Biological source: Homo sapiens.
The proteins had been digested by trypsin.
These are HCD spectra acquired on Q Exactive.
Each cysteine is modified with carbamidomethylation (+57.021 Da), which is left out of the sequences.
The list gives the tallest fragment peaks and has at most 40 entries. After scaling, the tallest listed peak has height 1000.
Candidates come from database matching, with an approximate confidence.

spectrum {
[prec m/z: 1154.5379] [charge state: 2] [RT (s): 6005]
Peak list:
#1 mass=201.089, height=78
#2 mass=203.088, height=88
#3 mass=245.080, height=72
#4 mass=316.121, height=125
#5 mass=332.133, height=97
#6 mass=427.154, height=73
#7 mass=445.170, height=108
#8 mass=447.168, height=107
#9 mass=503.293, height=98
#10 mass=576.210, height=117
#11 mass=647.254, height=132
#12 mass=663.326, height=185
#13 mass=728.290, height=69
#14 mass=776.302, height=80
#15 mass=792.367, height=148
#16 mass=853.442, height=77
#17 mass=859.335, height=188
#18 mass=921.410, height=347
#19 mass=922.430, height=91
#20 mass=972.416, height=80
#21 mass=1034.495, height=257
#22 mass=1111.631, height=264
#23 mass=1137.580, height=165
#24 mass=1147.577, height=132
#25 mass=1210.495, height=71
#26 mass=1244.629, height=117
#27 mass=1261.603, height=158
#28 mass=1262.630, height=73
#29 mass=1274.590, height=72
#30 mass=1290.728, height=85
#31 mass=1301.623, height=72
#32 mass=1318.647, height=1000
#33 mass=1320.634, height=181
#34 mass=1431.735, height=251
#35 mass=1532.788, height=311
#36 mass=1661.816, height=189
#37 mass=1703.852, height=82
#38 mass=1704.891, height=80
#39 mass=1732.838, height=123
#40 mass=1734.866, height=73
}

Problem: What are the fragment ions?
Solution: y(5) at 503.293; y(6) +C at 663.326; y(7) +E at 792.367; y(8) +E at 921.410; y(9) +I at 1034.495; y(10) +L at 1147.577; y(11) +N at 1261.603; y(12) +G at 1318.647; y(13) +I at 1431.735; y(14) +T at 1532.788; y(15) +E at 1661.816; y(16) +A at 1732.838; b(2) +MA at 203.088; b(3) +E at 332.133; b(4) +D at 447.168; b(5) +E at 576.210; b(6) +A at 647.254; b(7) +E at 776.302; b(12) at 1274.590; y(12)-NH3 at 1301.623; b(8)-H2O at 859.335; b(9)-H2O at 972.416; int(AE) at 201.089; int(ED) at 245.080

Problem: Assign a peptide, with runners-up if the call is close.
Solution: MAEDEAETIGNLIEECGGLEK
Confidence in the match: 99%

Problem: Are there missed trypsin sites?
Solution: None were missed.